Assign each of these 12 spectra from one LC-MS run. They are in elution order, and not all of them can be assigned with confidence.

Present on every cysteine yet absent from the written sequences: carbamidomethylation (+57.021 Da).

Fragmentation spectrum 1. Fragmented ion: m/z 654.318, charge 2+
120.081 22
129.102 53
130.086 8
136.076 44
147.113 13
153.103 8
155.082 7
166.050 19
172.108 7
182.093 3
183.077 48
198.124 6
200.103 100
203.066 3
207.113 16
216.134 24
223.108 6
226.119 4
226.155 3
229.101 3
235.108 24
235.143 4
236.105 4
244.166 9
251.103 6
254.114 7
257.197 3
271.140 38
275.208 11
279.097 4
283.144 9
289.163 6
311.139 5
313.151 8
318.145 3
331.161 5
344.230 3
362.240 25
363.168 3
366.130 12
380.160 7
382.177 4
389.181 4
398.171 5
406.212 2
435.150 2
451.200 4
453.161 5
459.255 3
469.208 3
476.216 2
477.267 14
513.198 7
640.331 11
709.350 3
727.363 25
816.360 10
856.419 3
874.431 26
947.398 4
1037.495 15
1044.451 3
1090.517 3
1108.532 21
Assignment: AQAYFSYDSKK
Conf.: 99%
Other candidates: none found
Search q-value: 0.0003; Protein match: Pyruvate ferredoxin/flavodoxin oxidoreductase family protein (TDE_0665, Q73PY0); Protein's organism: Treponema denticola; Order not fixed by the main ion series: A1-Q2
Assignments: 120.08 [imm(F)], 129.10 [y1-H2O], 130.09 [y1-NH3], 136.08 [imm(Y)], 147.11 [y1], 172.11 [a2], 182.09 [b2-H2O], 183.08 [b2-NH3], 198.12 [int(SK-H2O)], 200.10 [b2], 203.07 [int(DS)], 207.11 [int(AY-CO)], 216.13 [int(SK)], 223.11 [int(SY-CO)], 235.11 [int(AY)], 251.10 [int(SY)], 254.11 [b3-NH3], 257.20 [y2-H2O], 271.14 [b3], 275.21 [y2], 279.10 [int(YD)], 283.14 [int(YF-CO)], 311.14 [int(YF)], 313.15 [int(DSK-H2O)], 331.16 [int(DSK)], 344.23 [y3-H2O], 362.24 [y3], 363.17 [int(QAY)], 366.13 [int(SYD)], 380.16 [int(YFS-H2O)], 382.18 [int(AYF)], 398.17 [int(YFS)], 453.16 [int(SYDS)], 459.26 [y4-H2O], 469.21 [int(AYFS)], 477.27 [y4], 513.20 [int(FSYD)], 640.33 [y5], 709.35 [y6-H2O], 727.36 [y6], 856.42 [y7-H2O], 874.43 [y7], 1037.50 [y8], 1090.52 [y9-H2O], 1108.53 [y9]

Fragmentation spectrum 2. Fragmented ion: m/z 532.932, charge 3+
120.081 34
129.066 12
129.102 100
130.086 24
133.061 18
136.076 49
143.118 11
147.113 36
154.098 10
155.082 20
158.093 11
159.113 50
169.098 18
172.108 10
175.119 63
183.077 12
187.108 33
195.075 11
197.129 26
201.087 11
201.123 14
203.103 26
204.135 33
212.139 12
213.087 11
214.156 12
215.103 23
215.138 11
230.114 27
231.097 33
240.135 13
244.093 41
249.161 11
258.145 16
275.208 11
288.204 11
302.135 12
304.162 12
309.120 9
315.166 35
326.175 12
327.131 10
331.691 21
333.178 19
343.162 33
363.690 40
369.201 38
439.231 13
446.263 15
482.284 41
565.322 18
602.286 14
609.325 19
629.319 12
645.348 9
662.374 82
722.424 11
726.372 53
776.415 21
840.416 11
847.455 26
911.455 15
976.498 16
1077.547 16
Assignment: VDQLTEANPM(ox)LGHR
Conf.: 99%
Other candidates: none found
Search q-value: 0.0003; Protein match: Pyruvate, phosphate dikinase (ppdK, Q73MK7); Protein's organism: Treponema denticola; Order not fixed by the main ion series: V1-D2, L4-E6, G12-H13
Assignments: 158.09 [y1-NH3], 175.12 [y1], 187.11 [a2], 215.10 [b2], 302.14 [int(TEA)], 315.17 [y5²⁺], 331.69 [y6-CH4SO²⁺], 343.16 [b3], 363.69 [y6²⁺], 369.20 [y3], 482.28 [y4], 565.32 [y5-CH4SO], 629.32 [y5], 662.37 [y6-CH4SO], 726.37 [y6], 776.42 [y7-CH4SO], 840.42 [y7], 847.46 [y8-CH4SO], 911.46 [y8], 976.50 [y9-CH4SO], 1077.55 [y10-CH4SO]

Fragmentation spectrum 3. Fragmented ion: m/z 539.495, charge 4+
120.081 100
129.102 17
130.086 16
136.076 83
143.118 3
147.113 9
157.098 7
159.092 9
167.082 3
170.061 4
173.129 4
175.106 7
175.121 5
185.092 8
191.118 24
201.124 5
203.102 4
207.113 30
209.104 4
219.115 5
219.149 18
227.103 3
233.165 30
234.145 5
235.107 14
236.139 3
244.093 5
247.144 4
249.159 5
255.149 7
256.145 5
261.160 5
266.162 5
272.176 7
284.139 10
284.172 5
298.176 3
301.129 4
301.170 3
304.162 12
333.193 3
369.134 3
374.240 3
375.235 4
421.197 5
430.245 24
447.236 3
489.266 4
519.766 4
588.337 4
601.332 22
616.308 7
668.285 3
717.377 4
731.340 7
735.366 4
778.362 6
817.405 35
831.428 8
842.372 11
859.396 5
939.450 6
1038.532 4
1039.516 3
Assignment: YAAYICAHADLTENDYHK
Conf.: 60%
Other candidates: none found
Assignments: 129.10 [y1-H2O], 130.09 [y1-NH3], 136.08 [imm(Y)], 147.11 [y1], 207.11 [a2], 235.11 [b2], 266.16 [y2-H2O], 284.17 [y2], 369.13 [int(CAH)], 447.24 [y3], 731.34 [b13-H2O²⁺]

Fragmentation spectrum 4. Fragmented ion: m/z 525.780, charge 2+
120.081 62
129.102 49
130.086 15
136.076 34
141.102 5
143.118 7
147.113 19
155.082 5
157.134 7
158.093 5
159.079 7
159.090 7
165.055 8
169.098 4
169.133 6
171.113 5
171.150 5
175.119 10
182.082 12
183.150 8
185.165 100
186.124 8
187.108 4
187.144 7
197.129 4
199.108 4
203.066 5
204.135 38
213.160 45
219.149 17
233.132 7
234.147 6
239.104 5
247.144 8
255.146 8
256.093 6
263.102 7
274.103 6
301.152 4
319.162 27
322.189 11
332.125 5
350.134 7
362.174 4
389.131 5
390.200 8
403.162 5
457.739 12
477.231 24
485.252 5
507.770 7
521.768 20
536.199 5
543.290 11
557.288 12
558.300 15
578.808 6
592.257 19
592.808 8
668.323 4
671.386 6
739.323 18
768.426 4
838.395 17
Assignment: LVVFDSADGK
Conf.: 99%
Other candidates: none found
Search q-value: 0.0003; Protein match: Protease complex-associated polypeptide (prcA, F7ITJ4); Protein's organism: Treponema denticola; Order not fixed by the main ion series: L1-V2
Assignments: 120.08 [imm(F)], 129.10 [y1-H2O], 130.09 [y1-NH3], 147.11 [y1], 185.17 [a2], 186.12 [y2-H2O], 187.11 [y2-NH3], 203.07 [int(DS)], 204.14 [y2], 213.16 [b2], 219.15 [int(VF-CO)], 247.14 [int(VF)], 256.09 [int(DSA-H2O)], 263.10 [int(FD)], 274.10 [int(DSA)], 301.15 [y3-H2O], 319.16 [y3], 332.13 [int(FDS-H2O)], 350.13 [int(FDS)], 362.17 [int(VFD)], 389.13 [int(DSAD)], 390.20 [y4], 477.23 [y5], 592.26 [y6], 739.32 [y7], 838.40 [y8]

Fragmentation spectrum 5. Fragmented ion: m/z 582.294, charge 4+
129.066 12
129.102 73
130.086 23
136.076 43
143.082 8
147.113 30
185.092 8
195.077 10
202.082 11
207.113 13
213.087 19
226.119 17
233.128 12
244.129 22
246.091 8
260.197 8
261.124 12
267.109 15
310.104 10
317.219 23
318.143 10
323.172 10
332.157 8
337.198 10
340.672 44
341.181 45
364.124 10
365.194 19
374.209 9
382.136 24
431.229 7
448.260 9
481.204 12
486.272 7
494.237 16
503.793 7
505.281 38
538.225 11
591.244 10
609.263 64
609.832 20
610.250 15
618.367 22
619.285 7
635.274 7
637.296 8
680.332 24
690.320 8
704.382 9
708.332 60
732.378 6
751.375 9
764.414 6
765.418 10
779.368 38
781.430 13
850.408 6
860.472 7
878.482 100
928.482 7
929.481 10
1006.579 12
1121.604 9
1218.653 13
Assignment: AGVHEDVAAGSNPDKPYLGMGLK
Conf.: 99%
Other candidates: none found
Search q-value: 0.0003; Protein match: Major outer sheath protein (TDE_0405, F7IWF6); Protein's organism: Treponema denticola; Order not fixed by the main ion series: A1-G2, V3-H4, G10-N12
Assignments: 129.07 [b2], 129.10 [y1-H2O], 130.09 [y1-NH3], 136.08 [imm(Y)], 143.08 [int(AA)], 147.11 [y1], 185.09 [int(PD-CO)], 202.08 [int(SN)], 213.09 [int(PD)], 233.13 [int(PY-CO)], 244.13 [int(DK)], 246.09 [int(GMG)], 260.20 [y2], 261.12 [int(PY)], 267.11 [int(HE)], 317.22 [y3], 337.20 [a4], 341.18 [int(PDK)], 364.12 [int(HED-H2O)], 365.19 [b4], 374.21 [int(PYL)], 382.14 [int(HED)], 431.23 [y4-NH3], 448.26 [y4], 481.20 [int(VHED)], 494.24 [b5], 503.79 [y9²⁺], 505.28 [y5], 609.26 [b6], 609.83 [y11²⁺], 618.37 [y6], 680.33 [a7], 690.32 [b7-H2O], 708.33 [b7], 751.38 [a8], 779.37 [b8], 781.43 [y7], 850.41 [b9], 878.48 [y8], 1006.58 [y9], 1121.60 [y10], 1218.65 [y11]

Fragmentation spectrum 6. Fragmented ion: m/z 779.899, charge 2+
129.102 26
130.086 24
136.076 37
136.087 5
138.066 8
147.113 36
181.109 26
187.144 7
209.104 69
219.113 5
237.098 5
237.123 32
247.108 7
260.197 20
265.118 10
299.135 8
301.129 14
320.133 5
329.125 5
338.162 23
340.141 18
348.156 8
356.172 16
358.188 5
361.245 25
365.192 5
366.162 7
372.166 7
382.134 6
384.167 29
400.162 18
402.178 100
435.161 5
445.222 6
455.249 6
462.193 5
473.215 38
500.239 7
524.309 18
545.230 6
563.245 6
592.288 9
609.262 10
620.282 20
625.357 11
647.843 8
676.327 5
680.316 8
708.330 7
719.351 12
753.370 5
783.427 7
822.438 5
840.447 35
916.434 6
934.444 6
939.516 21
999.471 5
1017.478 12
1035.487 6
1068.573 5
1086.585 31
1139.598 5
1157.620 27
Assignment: TYHAFVGGTTYTLK
Conf.: 99%
Other candidates: none found
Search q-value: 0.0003; Protein match: Peptide ABC transporter, peptide-binding protein OppA (oppA, Q73NT1); Protein's organism: Treponema denticola; Order not fixed by the main ion series: T1-Y2, G8-T9
Assignments: 129.10 [y1-H2O], 130.09 [y1-NH3], 136.08 [imm(Y)], 147.11 [y1], 181.11 [int(HA-CO)], 209.10 [int(HA)], 219.11 [int(AF)], 237.12 [a2], 247.11 [b2-H2O], 260.20 [y2], 265.12 [b2], 301.13 [int(YH)], 356.17 [int(HAF)], 361.25 [y3], 372.17 [int(YHA)], 384.17 [b3-H2O], 402.18 [b3], 445.22 [a4], 473.22 [b4], 524.31 [y4], 592.29 [a5], 620.28 [b5], 625.36 [y5], 647.84 [y12²⁺], 719.35 [b6], 783.43 [y7], 822.44 [y8-H2O], 840.45 [y8], 916.43 [b9-H2O], 934.44 [b9], 939.52 [y9], 1017.48 [b10-H2O], 1035.49 [b10], 1068.57 [y10-H2O], 1086.59 [y10], 1157.62 [y11]

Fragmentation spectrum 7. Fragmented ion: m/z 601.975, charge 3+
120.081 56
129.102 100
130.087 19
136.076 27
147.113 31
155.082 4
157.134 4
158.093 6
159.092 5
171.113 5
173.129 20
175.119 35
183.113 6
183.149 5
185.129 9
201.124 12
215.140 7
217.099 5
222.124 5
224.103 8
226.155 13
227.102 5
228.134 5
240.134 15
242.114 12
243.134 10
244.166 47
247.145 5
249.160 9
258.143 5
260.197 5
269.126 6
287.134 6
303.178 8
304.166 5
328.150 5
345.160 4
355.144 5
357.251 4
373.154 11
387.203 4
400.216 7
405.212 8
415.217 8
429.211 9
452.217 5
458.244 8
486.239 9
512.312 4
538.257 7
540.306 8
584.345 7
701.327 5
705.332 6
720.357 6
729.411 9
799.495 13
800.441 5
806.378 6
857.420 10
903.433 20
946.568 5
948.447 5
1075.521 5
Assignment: KYIEEGHFAPGSMLPK
Conf.: 90%
Other candidates: none found
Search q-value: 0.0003; Protein match: Carbamate kinase (arcC, Q73JT3); Protein's organism: Treponema denticola; Order not fixed by the main ion series: K1-G6, P10-M13
Assignments: 120.08 [imm(F)], 129.10 [y1-H2O], 130.09 [y1-NH3], 136.08 [imm(Y)], 147.11 [y1], 224.10 [int(PGS-H2O)], 226.16 [y2-H2O], 242.11 [int(PGS)], 244.17 [y2], 357.25 [y3], 373.15 [int(PGSM)], 429.21 [b7²⁺], 486.24 [int(PGSML)], 720.36 [b6], 800.44 [y8], 857.42 [b7], 1075.52 [b9]

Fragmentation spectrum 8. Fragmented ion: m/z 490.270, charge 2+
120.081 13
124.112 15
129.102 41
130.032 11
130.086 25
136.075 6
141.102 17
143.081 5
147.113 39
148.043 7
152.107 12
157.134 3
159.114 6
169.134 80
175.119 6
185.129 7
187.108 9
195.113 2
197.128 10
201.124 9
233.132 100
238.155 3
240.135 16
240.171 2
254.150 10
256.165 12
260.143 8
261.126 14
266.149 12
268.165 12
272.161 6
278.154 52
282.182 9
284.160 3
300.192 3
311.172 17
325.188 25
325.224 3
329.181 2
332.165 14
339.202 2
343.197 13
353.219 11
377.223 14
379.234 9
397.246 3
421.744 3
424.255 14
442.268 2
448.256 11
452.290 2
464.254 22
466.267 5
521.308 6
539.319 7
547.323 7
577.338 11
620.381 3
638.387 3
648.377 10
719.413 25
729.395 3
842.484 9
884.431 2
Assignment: M(ox)IAALSVMK
Conf.: 99%
Other candidates: none found
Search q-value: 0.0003; Protein match: Glycine reductase complex protein GrdC (grdC, Q73R51); Protein's organism: Treponema denticola; Order not fixed by the main ion series: M1-I2
Assignments: 129.10 [y1-H2O], 130.09 [y1-NH3], 147.11 [y1], 197.13 [b2-CH4SO], 233.13 [a2], 254.15 [int(ALS-H2O)], 256.17 [int(IAA)], 260.14 [y2-H2O], 261.13 [b2], 268.17 [b3-CH4SO], 272.16 [int(ALS)], 278.15 [y2], 282.18 [int(LSV-H2O)], 300.19 [int(LSV)], 332.17 [b3], 339.20 [b4-CH4SO], 343.20 [int(AALS)], 377.22 [y3], 452.29 [b5-CH4SO], 464.25 [y4], 539.32 [b6-CH4SO], 577.34 [y5], 638.39 [b7-CH4SO], 648.38 [y6], 719.41 [y7]

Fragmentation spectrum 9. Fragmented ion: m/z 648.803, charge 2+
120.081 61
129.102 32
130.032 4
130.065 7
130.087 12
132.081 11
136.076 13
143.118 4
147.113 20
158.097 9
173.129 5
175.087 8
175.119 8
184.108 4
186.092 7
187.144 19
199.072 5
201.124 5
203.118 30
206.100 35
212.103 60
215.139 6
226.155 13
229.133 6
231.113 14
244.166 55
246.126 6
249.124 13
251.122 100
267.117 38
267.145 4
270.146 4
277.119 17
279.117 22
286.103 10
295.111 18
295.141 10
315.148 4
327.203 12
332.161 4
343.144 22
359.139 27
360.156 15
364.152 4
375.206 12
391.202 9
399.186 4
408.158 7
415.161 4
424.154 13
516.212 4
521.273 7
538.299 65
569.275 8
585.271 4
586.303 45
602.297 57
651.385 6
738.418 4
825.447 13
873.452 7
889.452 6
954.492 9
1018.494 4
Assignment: MFESSIPNM(ox)PK
Conf.: 55%
Other candidates: M(ox)FESSIPNMPK [40%]
The fragments leave the site open.
Protein match: Outer membrane hemin-binding protein A (TDE_2056, Q73L10); Protein's organism: Treponema denticola
Assignments (first sequence): 120.08 [imm(F)], 129.10 [y1-H2O], 130.09 [y1-NH3], 147.11 [y1], 226.16 [y2-H2O], 244.17 [y2], 251.12 [a2], 279.12 [b2], 327.20 [y3-CH4SO], 359.14 [int(PNM(ox))], 364.15 [int(FES)], 391.20 [y3], 408.16 [b3], 538.30 [y5-CH4SO], 585.27 [y5-NH3], 602.30 [y5], 651.39 [y6-CH4SO], 738.42 [y7-CH4SO], 825.45 [y8-CH4SO], 889.45 [y8], 954.49 [y9-CH4SO], 1018.49 [y9]

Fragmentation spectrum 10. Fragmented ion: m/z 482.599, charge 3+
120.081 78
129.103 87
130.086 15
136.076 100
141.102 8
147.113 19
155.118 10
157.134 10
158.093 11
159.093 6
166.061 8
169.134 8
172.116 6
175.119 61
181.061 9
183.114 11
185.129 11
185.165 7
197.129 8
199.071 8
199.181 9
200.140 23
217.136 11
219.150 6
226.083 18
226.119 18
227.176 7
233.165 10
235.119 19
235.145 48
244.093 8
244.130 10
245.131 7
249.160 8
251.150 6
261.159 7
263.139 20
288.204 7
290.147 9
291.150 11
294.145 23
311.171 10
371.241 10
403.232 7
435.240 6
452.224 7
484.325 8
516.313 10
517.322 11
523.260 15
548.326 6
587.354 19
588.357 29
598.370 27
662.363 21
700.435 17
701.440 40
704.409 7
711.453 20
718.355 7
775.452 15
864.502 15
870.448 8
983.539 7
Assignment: ENIADKINLM(ox)IR
Conf.: 90%
Other candidates: none found
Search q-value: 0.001; Protein match: Uncharacterized protein (TDE_0843, Q73PF6); Protein's organism: Treponema denticola; Order not fixed by the main ion series: E1-N2, I3-K6
Assignments: 158.09 [y1-NH3], 175.12 [y1], 226.08 [b2-H2O], 244.09 [b2], 288.20 [y2], 371.24 [y3-CH4SO], 435.24 [y3], 484.33 [y4-CH4SO], 548.33 [y4], 598.37 [y5-CH4SO], 662.36 [y5], 711.45 [y6-CH4SO], 775.45 [y6]
Likely co-fragmented peptide: VYLAILDR (2+), giving 263.14 [b2], 290.15 [y2], 403.23 [y3], 516.31 [y4], 587.35 [y5], 700.44 [y6]

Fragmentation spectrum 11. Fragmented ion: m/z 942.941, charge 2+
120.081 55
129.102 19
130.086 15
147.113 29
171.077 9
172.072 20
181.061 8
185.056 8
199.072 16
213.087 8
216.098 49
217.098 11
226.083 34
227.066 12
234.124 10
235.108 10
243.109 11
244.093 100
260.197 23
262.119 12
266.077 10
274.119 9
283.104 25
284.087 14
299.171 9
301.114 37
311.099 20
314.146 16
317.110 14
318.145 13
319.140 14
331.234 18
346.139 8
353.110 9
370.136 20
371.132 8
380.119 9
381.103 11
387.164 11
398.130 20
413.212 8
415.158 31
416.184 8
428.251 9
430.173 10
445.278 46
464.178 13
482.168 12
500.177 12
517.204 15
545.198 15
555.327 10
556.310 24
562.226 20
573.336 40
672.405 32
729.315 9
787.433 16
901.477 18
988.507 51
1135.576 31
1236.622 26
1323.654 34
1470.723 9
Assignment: NEGNFSTFSNDVQNALK
Conf.: 99%
Other candidates: none found
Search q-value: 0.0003; Protein match: Outer membrane protein beta-barrel domain-containing protein (TDE_2673, Q73JA2); Protein's organism: Treponema denticola; Order not fixed by the main ion series: N1-E2
Assignments: 120.08 [imm(F)], 129.10 [y1-H2O], 130.09 [y1-NH3], 147.11 [y1], 172.07 [int(GN)], 216.10 [a2], 217.10 [int(FS-H2O)], 226.08 [b2-H2O], 227.07 [b2-NH3], 234.12 [int(NF-CO)], 235.11 [int(FS)], 243.11 [int(QN)], 244.09 [b2], 260.20 [y2], 262.12 [int(NF)], 283.10 [b3-H2O], 284.09 [b3-NH3], 299.17 [int(NAL)], 301.11 [b3], 314.15 [int(QNA)], 317.11 [int(SND)], 319.14 [int(GNF)], 331.23 [y3], 387.16 [a4], 398.13 [b4-NH3], 413.21 [int(VQNA)], 415.16 [b4], 428.25 [y4-NH3], 445.28 [y4], 464.18 [int(FSND)], 545.20 [b5-NH3], 556.31 [y5-NH3], 562.23 [b5], 573.34 [y5], 672.41 [y6], 787.43 [y7], 901.48 [y8], 988.51 [y9], 1135.58 [y10], 1236.62 [y11], 1323.65 [y12], 1470.72 [y13]

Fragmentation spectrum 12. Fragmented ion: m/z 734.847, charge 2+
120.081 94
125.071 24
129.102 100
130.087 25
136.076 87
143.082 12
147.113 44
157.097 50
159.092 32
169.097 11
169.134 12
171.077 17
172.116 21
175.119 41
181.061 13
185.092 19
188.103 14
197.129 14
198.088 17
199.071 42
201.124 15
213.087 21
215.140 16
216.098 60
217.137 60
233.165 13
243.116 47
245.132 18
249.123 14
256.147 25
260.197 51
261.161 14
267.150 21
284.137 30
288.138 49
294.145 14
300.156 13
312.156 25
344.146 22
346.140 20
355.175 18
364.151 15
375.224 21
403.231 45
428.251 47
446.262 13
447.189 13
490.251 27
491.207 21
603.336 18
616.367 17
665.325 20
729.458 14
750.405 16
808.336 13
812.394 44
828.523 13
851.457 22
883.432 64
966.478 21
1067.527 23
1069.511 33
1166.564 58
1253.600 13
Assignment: NTSPWAFFDVER
Conf.: 99%
Other candidates: none found
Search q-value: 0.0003; Protein match: Flagellar M-ring protein FliF (fliF, Q73NE0); Protein's organism: Treponema denticola; Order not fixed by the main ion series: N1-T2, F8-D9, V10-E11
Assignments: 120.08 [imm(F)], 159.09 [imm(W)], 175.12 [y1], 188.10 [a2], 198.09 [b2-H2O], 199.07 [b2-NH3], 216.10 [b2], 344.15 [int(DVE)], 355.18 [int(PWA)], 403.23 [y3], 665.33 [y5], 812.39 [y6], 883.43 [y7], 1069.51 [y8], 1166.56 [y9], 1253.60 [y10]
Likely co-fragmented peptide: GVMLTNTFLDDIK (2+), giving 147.11 [y1], 157.10 [b2], 260.20 [y2], 288.14 [b3], 375.22 [y3], 490.25 [y4], 603.34 [y5], 750.41 [y6], 851.46 [y7]

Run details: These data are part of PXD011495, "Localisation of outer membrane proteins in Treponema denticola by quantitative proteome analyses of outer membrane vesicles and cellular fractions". The material is from Treponema denticola ATCC 35405. Sample conditions: strain: ATCC 35405. The protease used was trypsin. Mass spectrometer Q Exactive, fragmentation HCD.